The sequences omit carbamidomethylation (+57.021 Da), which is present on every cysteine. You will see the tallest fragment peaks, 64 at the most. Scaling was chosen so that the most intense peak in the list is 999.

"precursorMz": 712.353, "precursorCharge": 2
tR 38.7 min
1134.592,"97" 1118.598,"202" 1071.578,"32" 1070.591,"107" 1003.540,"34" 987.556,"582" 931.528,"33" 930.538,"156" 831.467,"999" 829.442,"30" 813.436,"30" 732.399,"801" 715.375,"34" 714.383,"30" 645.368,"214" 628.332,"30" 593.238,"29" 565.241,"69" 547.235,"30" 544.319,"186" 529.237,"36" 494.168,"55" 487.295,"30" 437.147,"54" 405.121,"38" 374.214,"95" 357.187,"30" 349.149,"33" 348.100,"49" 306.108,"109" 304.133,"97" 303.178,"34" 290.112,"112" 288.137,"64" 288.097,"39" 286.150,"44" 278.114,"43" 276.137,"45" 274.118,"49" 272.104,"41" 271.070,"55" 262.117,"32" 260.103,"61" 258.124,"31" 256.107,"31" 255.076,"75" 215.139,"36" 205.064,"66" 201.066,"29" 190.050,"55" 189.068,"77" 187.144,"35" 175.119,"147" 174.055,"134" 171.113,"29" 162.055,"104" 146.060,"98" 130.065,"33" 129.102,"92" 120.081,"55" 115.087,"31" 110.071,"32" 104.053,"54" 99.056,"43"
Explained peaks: 175.119 -> y1 +R, 303.178 -> y2 +Q, 374.214 -> y3 +A, 487.295 -> y4 +L, 544.319 -> y5 +G, 645.368 -> y6 +T, 732.399 -> y7 +S, 831.467 -> y8 +V, 930.538 -> y9 +V, 987.556 -> y10 +G, 1134.592 -> y11 +M[Oxidation], 290.112 -> b2 +AW[Dioxidation], 437.147 -> b3 +M[Oxidation], 494.168 -> b4 +G, 593.238 -> b5 +V, 286.150 -> y2-NH3, 357.187 -> y3-NH3, 714.383 -> y7-H2O, 715.375 -> y7-NH3, 1070.591 -> y11-CH4SO, 272.104 -> b2-H2O, 529.237 -> b5-CH4SO, 262.117 -> a2, 565.241 -> a5, 171.113 -> int GL, 205.064 -> int M[Oxidation]G, 304.133 -> int M[Oxidation]GV, 104.053 -> M immonium
Candidate sequences:
1) AW[Dioxidation]M[Oxidation]GVVSTGLAQR: good, 90%
Modifications: dioxidation on W2 and oxidation on M3
Share of listed intensity explained: 68%
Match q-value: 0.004
Measured neutral mass: 1422.691 Da
Order taken from the database: A1-W2

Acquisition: The study's record names Anaerostipes caccae and Pseudoramibacter alactolyticus. Sample details: material: cells; time: mid-exponential phase. Digest: trypsin. Fragmentation: HCD; instrument: Q Exactive.